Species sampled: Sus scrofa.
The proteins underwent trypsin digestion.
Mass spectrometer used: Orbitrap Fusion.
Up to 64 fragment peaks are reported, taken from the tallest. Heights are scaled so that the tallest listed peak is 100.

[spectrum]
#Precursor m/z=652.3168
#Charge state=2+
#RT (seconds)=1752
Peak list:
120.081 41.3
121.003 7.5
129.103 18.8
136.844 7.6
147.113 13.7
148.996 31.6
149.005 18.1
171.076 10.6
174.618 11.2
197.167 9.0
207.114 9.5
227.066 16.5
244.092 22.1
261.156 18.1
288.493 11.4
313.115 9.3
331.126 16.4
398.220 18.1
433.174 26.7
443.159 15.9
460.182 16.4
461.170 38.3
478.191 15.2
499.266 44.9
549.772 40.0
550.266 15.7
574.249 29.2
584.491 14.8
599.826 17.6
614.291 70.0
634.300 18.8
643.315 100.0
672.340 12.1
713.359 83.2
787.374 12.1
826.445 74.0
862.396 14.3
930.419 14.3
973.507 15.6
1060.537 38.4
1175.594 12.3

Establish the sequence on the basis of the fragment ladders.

The precursor is at m/z 652.3168, its charge is 2+, and its neutral mass is 1302.619 Da.

From the C-terminus, the y series, with water plus one proton (19.018) as its origin:
y1 147.113: +128.095 = K
y2 261.156: +114.043 = N
y3 398.220: +137.064 = H
y4 499.266: +101.046 = T
y5 614.291: +115.025 = D
y6 713.359: +99.068 = V
y7 826.445: +113.086 = L/I
y8 973.507: +147.062 = F
y9 1060.537: +87.030 = S
Going from the last y ion to the whole peptide (MH+): 243.09 = possibly D + Q, or E + N, or G + W

b-ion ladder, read starting at the N-terminus, from a single proton (1.007):
b2 244.092: +243.085 = possibly D + Q, or E + N, or G + W
b3 331.126: +87.034 = S
b4 478.191: +147.065 = F

So far the sequence reads <243.085>SFLVDTHNK, with masses in place of the unread parts. I and L are not distinguished.

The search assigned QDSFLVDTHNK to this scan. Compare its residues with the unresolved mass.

- QD: calculated 243.086, observed 243.085
The peptide's calculated mass is 1302.620 Da.

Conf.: high, 99%
Peak identities:
147.11  y1
261.16  y2
398.22  y3
499.27  y4
614.29  y5
713.36  y6
826.45  y7
973.51  y8
1060.54  y9
244.09  b2
331.13  b3
478.19  b4
129.10  y1-H2O
227.07  b2-NH3
313.12  b3-H2O
460.18  b4-H2O
461.17  b4-NH3
574.25  b5-NH3
672.34  b6-H2O
787.37  b7-H2O
643.32  prec-H2O²⁺
120.08  Imm-F